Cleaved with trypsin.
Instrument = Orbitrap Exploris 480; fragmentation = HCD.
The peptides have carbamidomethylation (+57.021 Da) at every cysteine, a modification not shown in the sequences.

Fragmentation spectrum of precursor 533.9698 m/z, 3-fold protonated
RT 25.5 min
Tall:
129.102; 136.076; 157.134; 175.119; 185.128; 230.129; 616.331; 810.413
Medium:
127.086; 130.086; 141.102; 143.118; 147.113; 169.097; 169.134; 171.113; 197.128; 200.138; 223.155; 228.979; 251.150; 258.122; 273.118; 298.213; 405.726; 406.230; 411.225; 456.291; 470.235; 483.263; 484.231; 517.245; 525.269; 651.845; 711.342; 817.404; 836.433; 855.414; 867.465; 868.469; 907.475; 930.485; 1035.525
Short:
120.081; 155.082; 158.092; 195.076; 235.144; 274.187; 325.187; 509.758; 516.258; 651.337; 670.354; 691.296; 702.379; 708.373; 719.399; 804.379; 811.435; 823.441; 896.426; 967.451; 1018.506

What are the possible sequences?
#1 ALIAPVQAGAHVSHTK (prob. 0.99)

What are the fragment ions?
129.102	y1-18
130.086	y1-17
147.113	y1
157.134	a2
185.128	b2
298.213	b3
325.187	int(PVQ)
509.758	y10-17^2
616.331	y12^2
651.845	y13^2
708.373	y6
836.433	y8
907.475	y9
1018.506	y10-17
1035.525	y10

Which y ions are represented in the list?
y1, y6, y8, y9, y10, y12 and y13.

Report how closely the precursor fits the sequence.
Theoretical m/z = 533.9704, thus error = -1.1 ppm.

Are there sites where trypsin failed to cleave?
Zero missed sites.

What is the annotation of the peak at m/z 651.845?
The peak at m/z 651.845 belongs to y13^2, i.e. the last 13 residues (APVQAGAHVSHTK), charge 2+.